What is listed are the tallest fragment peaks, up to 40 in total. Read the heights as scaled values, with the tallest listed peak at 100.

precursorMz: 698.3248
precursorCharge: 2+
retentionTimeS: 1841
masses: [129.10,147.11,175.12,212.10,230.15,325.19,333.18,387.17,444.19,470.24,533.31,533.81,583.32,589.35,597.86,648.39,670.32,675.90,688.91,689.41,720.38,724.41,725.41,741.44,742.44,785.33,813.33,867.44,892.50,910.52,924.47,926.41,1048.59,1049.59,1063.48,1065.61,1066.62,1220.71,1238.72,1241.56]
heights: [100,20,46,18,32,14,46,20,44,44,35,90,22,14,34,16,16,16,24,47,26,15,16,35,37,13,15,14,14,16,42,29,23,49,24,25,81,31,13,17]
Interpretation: GPN(-17.03)GYGFHLHGEK [70%]
Neutral mass: 1394.635 Da
Peak identities: 129.10 (y1-H2O) | 147.11 (y1) | 333.18 (y3) | 470.24 (y4) | 583.32 (y5) | 720.38 (y6) | 785.33 (a8) | 813.33 (b8) | 867.44 (y7) | 924.47 (y8) | 926.41 (b9) | 1063.48 (b10) | 1241.56 (y11)

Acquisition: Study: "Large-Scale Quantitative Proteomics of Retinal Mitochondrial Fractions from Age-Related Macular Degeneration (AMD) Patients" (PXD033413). Source organism: Homo sapiens. Sample conditions: material: retinal pigment epithelium, organelle-enriched fraction; clinical group: early AMD (Minnesota Grading System stage 2). Protease for the digest: trypsin. Spectrometer: Orbitrap Fusion Lumos.